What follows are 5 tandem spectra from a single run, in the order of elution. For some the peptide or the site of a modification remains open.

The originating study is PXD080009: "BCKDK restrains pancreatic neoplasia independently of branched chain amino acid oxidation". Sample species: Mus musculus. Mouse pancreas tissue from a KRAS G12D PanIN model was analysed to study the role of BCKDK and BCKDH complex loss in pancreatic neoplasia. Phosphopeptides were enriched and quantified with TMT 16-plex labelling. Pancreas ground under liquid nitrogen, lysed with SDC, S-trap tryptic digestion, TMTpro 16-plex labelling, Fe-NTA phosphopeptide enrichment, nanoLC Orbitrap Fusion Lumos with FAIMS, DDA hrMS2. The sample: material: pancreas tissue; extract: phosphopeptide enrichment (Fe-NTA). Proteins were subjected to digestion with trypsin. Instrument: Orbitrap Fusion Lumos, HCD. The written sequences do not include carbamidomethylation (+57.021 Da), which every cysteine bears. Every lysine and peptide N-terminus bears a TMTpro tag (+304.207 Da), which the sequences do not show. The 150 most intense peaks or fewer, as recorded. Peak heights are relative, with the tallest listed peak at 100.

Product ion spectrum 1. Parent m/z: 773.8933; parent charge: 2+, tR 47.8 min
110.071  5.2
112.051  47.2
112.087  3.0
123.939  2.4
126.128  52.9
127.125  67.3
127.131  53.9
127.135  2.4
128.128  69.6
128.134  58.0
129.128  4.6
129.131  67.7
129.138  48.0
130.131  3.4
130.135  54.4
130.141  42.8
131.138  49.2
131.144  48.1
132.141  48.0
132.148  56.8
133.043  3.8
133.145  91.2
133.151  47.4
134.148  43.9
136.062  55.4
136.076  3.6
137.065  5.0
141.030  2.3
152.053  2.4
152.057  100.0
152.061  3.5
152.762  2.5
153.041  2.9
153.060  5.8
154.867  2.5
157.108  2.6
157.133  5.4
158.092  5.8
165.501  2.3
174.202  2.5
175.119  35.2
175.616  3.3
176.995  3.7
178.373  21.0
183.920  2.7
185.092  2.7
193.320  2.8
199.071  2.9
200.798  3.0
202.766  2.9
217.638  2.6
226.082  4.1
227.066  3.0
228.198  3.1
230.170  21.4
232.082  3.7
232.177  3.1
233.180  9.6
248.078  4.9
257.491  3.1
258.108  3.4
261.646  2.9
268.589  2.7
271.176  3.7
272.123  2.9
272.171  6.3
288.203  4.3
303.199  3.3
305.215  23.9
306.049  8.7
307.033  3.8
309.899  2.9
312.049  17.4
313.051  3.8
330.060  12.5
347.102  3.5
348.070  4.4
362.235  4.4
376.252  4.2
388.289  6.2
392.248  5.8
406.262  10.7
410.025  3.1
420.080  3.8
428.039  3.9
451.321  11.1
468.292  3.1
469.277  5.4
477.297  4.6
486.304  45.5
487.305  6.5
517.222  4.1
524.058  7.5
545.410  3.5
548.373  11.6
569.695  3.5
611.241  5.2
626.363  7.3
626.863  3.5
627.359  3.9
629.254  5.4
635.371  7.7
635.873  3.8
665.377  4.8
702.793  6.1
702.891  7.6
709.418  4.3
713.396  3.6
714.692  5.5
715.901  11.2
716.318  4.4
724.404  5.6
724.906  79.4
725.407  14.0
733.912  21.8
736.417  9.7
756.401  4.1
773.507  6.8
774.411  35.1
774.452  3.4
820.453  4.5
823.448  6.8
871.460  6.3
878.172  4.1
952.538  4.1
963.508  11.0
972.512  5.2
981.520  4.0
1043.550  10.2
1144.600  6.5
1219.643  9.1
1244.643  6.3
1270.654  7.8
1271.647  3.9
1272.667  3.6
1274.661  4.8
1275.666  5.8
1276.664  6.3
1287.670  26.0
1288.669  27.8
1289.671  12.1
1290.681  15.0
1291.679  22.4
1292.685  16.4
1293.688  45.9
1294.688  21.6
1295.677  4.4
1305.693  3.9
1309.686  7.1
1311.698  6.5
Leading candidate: TATSASAS[Phospho]PTLR
Estimated confidence: near certain, 99%
Also possible: none
Precursor error: -0.3 ppm
Fragment ions: [(112.087, "R-NH3 immonium"), (126.128, "tag reporter"), (127.125, "tag reporter"), (127.131, "tag reporter"), (127.135, "tag reporter"), (128.128, "tag reporter"), (128.134, "tag reporter"), (129.128, "tag reporter"), (129.131, "tag reporter"), (129.138, "tag reporter"), (130.131, "tag reporter"), (130.135, "tag reporter"), (130.141, "tag reporter"), (131.138, "tag reporter"), (131.144, "tag reporter"), (132.141, "tag reporter"), (132.148, "tag reporter"), (133.145, "tag reporter"), (133.151, "tag reporter"), (134.148, "tag reporter"), (157.108, "y1-H2O"), (158.092, "y1-NH3"), (175.119, "y1"), (271.176, "y2-NH3"), (288.203, "y2"), (305.215, "tag ion"), (406.262, "b1"), (468.292, "y4-H2O"), (469.277, "y4-NH3"), (477.297, "b2"), (486.304, "y4"), (487.305, "y4 isotope"), (626.363, "y6-H3PO4"), (665.377, "b4"), (713.396, "y7-H3PO4"), (724.906, "parent-H3PO4++"), (725.407, "parent-H3PO4++ isotope"), (736.417, "b5"), (823.448, "b6"), (871.460, "y9-H3PO4"), (963.508, "b8-H3PO4"), (972.512, "y10-H3PO4"), (1043.550, "y11-H3PO4")]

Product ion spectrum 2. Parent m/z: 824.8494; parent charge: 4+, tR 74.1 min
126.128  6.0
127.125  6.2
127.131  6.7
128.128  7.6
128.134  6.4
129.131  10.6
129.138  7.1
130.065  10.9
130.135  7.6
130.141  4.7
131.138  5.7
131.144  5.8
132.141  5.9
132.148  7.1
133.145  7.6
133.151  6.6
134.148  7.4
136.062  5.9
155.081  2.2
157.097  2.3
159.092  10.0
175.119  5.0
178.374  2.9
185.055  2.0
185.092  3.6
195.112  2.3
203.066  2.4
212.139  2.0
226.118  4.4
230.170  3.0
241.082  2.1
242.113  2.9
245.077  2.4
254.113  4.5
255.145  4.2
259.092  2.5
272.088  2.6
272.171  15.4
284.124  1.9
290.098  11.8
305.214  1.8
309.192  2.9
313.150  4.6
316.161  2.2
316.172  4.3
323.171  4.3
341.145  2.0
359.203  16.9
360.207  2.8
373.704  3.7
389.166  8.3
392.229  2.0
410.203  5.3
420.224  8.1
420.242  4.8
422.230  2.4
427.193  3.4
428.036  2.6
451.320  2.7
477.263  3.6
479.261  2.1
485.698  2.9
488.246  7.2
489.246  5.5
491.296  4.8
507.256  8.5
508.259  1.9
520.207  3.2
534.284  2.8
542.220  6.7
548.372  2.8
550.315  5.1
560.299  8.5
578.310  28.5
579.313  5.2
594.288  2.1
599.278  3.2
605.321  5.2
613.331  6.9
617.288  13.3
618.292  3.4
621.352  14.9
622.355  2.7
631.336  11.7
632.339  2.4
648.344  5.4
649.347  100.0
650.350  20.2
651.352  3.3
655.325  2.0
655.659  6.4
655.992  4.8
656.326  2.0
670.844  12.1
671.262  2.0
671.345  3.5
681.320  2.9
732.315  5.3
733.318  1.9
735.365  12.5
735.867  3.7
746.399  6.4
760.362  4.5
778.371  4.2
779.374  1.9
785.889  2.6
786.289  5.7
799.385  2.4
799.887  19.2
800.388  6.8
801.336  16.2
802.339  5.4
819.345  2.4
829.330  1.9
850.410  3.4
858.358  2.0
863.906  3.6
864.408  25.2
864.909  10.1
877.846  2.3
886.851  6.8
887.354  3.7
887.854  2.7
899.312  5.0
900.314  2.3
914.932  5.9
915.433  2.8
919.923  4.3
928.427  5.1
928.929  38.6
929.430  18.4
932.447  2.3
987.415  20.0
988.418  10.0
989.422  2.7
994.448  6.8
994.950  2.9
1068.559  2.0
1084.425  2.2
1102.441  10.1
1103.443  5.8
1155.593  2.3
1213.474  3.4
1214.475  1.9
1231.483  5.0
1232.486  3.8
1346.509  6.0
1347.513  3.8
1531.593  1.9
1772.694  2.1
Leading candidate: DGTAPPPQSPSSPGSGQDEDWS[Phospho]DEESPR
Estimated confidence: near certain, 99%
Also possible: none
Precursor error: -2.0 ppm
Fragment ions: [(126.128, "tag reporter"), (127.125, "tag reporter"), (127.131, "tag reporter"), (128.128, "tag reporter"), (128.134, "tag reporter"), (129.131, "tag reporter"), (129.138, "tag reporter"), (130.135, "tag reporter"), (130.141, "tag reporter"), (131.138, "tag reporter"), (131.144, "tag reporter"), (132.141, "tag reporter"), (132.148, "tag reporter"), (133.145, "tag reporter"), (133.151, "tag reporter"), (134.148, "tag reporter"), (155.081, "internal PG"), (157.097, "internal SP-CO"), (159.092, "W immonium"), (175.119, "y1"), (185.092, "internal SP"), (195.112, "internal PP"), (226.118, "internal PQ"), (241.082, "internal EE-H2O"), (242.113, "internal SPG"), (245.077, "internal DE"), (255.145, "y2-NH3"), (259.092, "internal EE"), (272.171, "y2"), (305.214, "tag ion"), (313.150, "internal PQS"), (323.171, "internal PPQ"), (359.203, "y3"), (360.207, "y3 isotope"), (410.203, "internal PPQS"), (420.224, "internal PPPQ"), (420.242, "b1"), (427.193, "internal PGSGQ"), (477.263, "b2"), (488.246, "y4"), (507.256, "internal PPPQS"), (508.259, "internal PPPQS isotope"), (542.220, "internal PGSGQD"), (550.315, "a3"), (560.299, "b3-H2O"), (578.310, "b3"), (579.313, "b3 isotope"), (594.288, "internal PPQSPS"), (599.278, "y5-H2O"), (617.288, "y5"), (618.292, "y5 isotope"), (621.352, "a4"), (622.355, "a4 isotope"), (631.336, "b4-H2O"), (632.339, "b4-H2O isotope"), (649.347, "b4"), (650.350, "b4 isotope"), (651.352, "b4 2nd isotope"), (732.315, "y6"), (733.318, "y6 isotope"), (746.399, "b5"), (801.336, "y7-H3PO4"), (802.339, "y7-H3PO4 isotope"), (886.851, "y16-H3PO4++"), (887.354, "y16-H3PO4++ isotope"), (887.854, "y16-H3PO4++ 2nd isotope"), (899.312, "y7"), (900.314, "y7 isotope"), (987.415, "y8-H3PO4"), (988.418, "y8-H3PO4 isotope"), (989.422, "y8-H3PO4 2nd isotope"), (1068.559, "b8"), (1102.441, "y9-H3PO4"), (1103.443, "y9-H3PO4 isotope"), (1155.593, "b9"), (1231.483, "y10-H3PO4"), (1232.486, "y10-H3PO4 isotope"), (1346.509, "y11-H3PO4"), (1347.513, "y11-H3PO4 isotope"), (1531.593, "y13-H3PO4"), (1772.694, "y16-H3PO4")]

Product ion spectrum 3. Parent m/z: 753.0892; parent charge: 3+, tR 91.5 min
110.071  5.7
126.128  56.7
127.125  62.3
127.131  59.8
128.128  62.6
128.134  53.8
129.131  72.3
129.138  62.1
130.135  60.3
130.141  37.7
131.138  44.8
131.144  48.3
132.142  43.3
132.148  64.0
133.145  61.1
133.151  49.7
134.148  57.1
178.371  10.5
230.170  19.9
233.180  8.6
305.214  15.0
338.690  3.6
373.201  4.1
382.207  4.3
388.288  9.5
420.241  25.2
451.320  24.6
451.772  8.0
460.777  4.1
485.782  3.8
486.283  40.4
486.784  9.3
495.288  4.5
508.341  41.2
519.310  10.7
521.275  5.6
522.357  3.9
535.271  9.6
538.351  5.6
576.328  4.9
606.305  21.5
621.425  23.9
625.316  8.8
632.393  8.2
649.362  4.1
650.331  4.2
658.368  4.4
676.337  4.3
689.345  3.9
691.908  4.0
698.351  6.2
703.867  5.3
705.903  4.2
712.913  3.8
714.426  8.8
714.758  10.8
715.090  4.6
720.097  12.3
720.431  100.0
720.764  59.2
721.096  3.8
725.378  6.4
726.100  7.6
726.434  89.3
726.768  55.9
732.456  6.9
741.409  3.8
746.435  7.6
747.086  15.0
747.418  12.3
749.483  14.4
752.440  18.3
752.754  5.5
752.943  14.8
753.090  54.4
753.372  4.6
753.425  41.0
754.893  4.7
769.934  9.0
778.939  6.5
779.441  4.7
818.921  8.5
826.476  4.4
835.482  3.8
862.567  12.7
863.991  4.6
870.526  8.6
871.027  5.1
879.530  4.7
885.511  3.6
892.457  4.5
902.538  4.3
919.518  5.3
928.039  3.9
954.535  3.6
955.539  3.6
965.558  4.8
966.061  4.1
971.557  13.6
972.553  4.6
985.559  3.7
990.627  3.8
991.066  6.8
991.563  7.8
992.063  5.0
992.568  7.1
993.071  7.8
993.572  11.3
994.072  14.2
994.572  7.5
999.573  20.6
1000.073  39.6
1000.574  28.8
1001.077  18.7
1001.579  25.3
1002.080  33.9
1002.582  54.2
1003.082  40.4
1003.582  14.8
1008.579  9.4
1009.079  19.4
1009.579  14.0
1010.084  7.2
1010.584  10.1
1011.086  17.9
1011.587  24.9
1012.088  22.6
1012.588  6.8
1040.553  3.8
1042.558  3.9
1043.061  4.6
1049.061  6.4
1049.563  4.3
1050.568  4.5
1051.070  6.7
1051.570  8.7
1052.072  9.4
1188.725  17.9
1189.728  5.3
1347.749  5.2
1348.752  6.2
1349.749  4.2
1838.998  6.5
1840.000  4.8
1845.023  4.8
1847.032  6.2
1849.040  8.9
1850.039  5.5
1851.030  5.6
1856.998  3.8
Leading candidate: DVINRS[Phospho]PTQLQLGK
Estimated confidence: near certain, 99%
Also possible: none
Precursor error: -1.4 ppm | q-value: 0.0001
Fragment ions: [(126.128, "tag reporter"), (127.125, "tag reporter"), (127.131, "tag reporter"), (128.128, "tag reporter"), (128.134, "tag reporter"), (129.131, "tag reporter"), (129.138, "tag reporter"), (130.135, "tag reporter"), (130.141, "tag reporter"), (131.138, "tag reporter"), (131.144, "tag reporter"), (132.142, "tag reporter"), (132.148, "tag reporter"), (133.145, "tag reporter"), (133.151, "tag reporter"), (134.148, "tag reporter"), (305.214, "tag ion"), (420.241, "b1"), (451.320, "y1"), (451.772, "b5++"), (486.283, "b6-H3PO4++"), (486.784, "b6-H3PO4++ isotope"), (508.341, "y2"), (519.310, "b2"), (535.271, "b6++"), (621.425, "y3"), (625.316, "b8-H2O++"), (632.393, "b3"), (649.362, "b9-H3PO4++"), (689.345, "b9-H2O++"), (698.351, "b9++"), (705.903, "b10-H3PO4++"), (720.431, "parent-H3PO4+++"), (720.764, "parent-H3PO4+++ isotope"), (721.096, "parent-H3PO4+++ 2nd isotope"), (732.456, "y4-NH3"), (746.435, "b4"), (747.086, "parent-H2O+++"), (747.418, "parent-H2O+++ isotope"), (749.483, "y4"), (753.090, "parent+++"), (753.425, "parent+++ isotope"), (754.893, "b10++"), (769.934, "b11-H3PO4++"), (818.921, "b11++"), (826.476, "b12-H3PO4++"), (862.567, "y5"), (870.526, "y13-H3PO4++"), (871.027, "y13-H3PO4++ isotope"), (885.511, "b5-NH3"), (902.538, "b5"), (919.518, "y13++"), (971.557, "b6-H3PO4"), (972.553, "b6-H3PO4 isotope"), (990.627, "y6"), (1188.725, "y8"), (1189.728, "y8 isotope")]

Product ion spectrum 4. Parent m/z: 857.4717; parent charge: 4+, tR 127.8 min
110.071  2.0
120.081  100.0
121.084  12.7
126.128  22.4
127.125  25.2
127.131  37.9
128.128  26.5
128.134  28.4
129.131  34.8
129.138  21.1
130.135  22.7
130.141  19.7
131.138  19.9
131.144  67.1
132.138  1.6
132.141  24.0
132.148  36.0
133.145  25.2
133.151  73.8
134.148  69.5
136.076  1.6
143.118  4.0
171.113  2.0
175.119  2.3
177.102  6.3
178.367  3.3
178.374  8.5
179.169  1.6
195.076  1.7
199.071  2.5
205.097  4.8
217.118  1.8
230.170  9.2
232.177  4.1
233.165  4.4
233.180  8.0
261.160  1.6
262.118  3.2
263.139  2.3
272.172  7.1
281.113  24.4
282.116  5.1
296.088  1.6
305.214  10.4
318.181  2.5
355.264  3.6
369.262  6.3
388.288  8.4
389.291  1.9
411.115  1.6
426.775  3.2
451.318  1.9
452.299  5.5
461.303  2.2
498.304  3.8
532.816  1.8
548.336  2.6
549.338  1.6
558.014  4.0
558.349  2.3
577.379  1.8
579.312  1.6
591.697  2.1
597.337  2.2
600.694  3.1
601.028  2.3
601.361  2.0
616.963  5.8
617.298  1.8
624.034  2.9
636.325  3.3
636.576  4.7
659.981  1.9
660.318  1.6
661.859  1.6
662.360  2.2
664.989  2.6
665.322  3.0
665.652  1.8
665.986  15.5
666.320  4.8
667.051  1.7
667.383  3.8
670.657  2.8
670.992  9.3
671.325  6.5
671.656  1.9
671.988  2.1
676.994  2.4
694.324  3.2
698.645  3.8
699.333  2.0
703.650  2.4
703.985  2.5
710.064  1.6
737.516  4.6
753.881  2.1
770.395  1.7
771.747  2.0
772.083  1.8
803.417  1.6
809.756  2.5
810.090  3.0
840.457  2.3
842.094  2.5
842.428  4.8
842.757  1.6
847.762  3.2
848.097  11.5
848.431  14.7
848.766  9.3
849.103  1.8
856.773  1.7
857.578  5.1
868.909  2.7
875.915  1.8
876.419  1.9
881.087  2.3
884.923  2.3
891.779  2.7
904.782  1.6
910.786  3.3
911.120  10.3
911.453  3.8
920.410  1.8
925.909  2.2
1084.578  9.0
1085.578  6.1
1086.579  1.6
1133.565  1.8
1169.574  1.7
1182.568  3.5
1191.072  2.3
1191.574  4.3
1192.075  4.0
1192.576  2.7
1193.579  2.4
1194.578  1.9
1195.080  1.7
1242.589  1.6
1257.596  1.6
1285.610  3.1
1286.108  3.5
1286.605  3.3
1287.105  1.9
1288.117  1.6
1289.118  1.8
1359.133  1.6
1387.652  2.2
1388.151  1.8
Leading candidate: KPS[Phospho]PAESPELWKPFPAIASEPR
Estimated confidence: likely, 65%
Also possible: KPSPAES[Phospho]PELWKPFPAIASEPR (long shot, 25%)
Localization is not certain.
Fragment ions for the leading candidate: [(120.081, "F immonium"), (121.084, "F immonium isotope"), (126.128, "tag reporter"), (127.125, "tag reporter"), (127.131, "tag reporter"), (128.128, "tag reporter"), (128.134, "tag reporter"), (129.131, "tag reporter"), (129.138, "tag reporter"), (130.135, "tag reporter"), (130.141, "tag reporter"), (131.138, "tag reporter"), (131.144, "tag reporter"), (132.138, "tag reporter"), (132.141, "tag reporter"), (132.148, "tag reporter"), (133.145, "tag reporter"), (133.151, "tag reporter"), (134.148, "tag reporter"), (175.119, "y1"), (272.172, "y2"), (305.214, "tag ion"), (369.262, "b1++"), (452.299, "b3-H3PO4++"), (597.337, "internal PFPAIA"), (737.516, "b1"), (840.457, "y8"), (1084.578, "y10"), (1085.578, "y10 isotope"), (1086.579, "y10 2nd isotope")]

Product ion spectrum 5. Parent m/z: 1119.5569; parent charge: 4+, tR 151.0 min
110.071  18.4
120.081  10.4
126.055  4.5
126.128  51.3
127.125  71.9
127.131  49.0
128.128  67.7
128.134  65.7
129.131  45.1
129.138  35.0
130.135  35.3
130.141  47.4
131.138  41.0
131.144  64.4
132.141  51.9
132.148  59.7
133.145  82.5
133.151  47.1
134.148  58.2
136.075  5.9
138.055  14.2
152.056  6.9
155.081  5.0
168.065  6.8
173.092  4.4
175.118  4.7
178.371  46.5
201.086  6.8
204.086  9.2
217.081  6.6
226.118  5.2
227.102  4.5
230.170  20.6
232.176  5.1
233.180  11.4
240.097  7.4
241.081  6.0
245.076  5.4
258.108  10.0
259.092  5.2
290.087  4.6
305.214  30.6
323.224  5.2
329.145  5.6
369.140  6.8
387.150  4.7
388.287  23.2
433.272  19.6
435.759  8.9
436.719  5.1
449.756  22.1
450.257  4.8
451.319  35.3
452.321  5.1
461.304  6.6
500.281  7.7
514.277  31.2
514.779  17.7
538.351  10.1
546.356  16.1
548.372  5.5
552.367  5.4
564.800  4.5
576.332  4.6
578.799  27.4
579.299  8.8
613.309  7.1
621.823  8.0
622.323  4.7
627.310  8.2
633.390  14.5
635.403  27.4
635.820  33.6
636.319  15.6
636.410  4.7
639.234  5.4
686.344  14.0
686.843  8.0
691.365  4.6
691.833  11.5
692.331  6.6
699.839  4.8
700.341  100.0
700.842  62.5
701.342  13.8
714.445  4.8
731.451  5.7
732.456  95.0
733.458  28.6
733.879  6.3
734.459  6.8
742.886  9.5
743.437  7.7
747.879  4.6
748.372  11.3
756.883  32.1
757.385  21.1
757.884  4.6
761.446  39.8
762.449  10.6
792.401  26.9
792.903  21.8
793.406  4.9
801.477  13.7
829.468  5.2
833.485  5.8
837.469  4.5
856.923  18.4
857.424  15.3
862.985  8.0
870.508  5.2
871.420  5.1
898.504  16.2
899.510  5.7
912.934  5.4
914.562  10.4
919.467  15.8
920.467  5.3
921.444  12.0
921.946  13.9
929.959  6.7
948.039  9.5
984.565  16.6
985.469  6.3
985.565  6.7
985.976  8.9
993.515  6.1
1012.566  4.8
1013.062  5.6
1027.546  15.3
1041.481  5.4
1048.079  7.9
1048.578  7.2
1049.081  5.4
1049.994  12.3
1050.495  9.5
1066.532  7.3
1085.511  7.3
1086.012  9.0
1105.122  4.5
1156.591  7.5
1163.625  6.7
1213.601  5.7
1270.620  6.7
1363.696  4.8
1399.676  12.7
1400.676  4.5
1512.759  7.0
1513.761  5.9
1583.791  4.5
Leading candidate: QLSQHEENELAEEQEALAEGLCSMKLS[Phospho]PPSK
Estimated confidence: near certain, 98%
Also possible: none
Precursor error: -5.2 ppm
Fragment ions: [(110.071, "H immonium"), (126.128, "tag reporter"), (127.125, "tag reporter"), (127.131, "tag reporter"), (128.128, "tag reporter"), (128.134, "tag reporter"), (129.131, "tag reporter"), (129.138, "tag reporter"), (130.135, "tag reporter"), (130.141, "tag reporter"), (131.138, "tag reporter"), (131.144, "tag reporter"), (132.141, "tag reporter"), (132.148, "tag reporter"), (133.145, "tag reporter"), (133.151, "tag reporter"), (134.148, "tag reporter"), (173.092, "internal AE-CO"), (201.086, "internal AE"), (240.097, "internal EQ-H2O"), (241.081, "internal EE-H2O"), (258.108, "internal EQ"), (259.092, "internal EE"), (305.214, "tag ion"), (329.145, "internal QEA"), (369.140, "internal EEQ-H2O"), (387.150, "internal EEQ"), (433.272, "b1"), (449.756, "b5++"), (450.257, "b5++ isotope"), (451.319, "y1"), (452.321, "y1 isotope"), (514.277, "b6++"), (514.779, "b6++ isotope"), (538.351, "y2"), (546.356, "b2"), (578.799, "b7++"), (579.299, "b7++ isotope"), (627.310, "b8-NH3++"), (633.390, "b3"), (635.403, "y3"), (635.820, "b8++"), (636.319, "b8++ isotope"), (636.410, "y3 isotope"), (691.833, "b9-NH3++"), (692.331, "b9-NH3++ isotope"), (700.341, "b9++"), (700.842, "b9++ isotope"), (701.342, "b9++ 2nd isotope"), (714.445, "y4-H2O"), (732.456, "y4"), (733.458, "y4 isotope"), (734.459, "y4 2nd isotope"), (743.437, "b4-H2O"), (747.879, "b10-H2O++"), (748.372, "b10-NH3++"), (756.883, "b10++"), (757.385, "b10++ isotope"), (757.884, "b10++ 2nd isotope"), (761.446, "b4"), (762.449, "b4 isotope"), (792.401, "b11++"), (792.903, "b11++ isotope"), (793.406, "b11++ 2nd isotope"), (801.477, "y5-H3PO4"), (856.923, "b12++"), (857.424, "b12++ isotope"), (862.985, "y10-H3PO4++"), (870.508, "a5"), (898.504, "b5"), (899.510, "b5 isotope"), (912.934, "b13-NH3++"), (914.562, "y6-H3PO4"), (921.444, "b13++"), (921.946, "b13++ isotope"), (948.039, "y12-H3PO4++"), (985.469, "b14++"), (985.976, "b14++ isotope"), (1012.566, "y13-H3PO4++"), (1013.062, "y13-H3PO4++ isotope"), (1027.546, "b6"), (1048.079, "y14-H3PO4++"), (1048.578, "y14-H3PO4++ isotope"), (1049.081, "y14-H3PO4++ 2nd isotope"), (1049.994, "b15++"), (1050.495, "b15++ isotope"), (1085.511, "b16++"), (1086.012, "b16++ isotope"), (1156.591, "b7"), (1399.676, "b9"), (1400.676, "b9 isotope"), (1512.759, "b10"), (1513.761, "b10 isotope"), (1583.791, "b11")]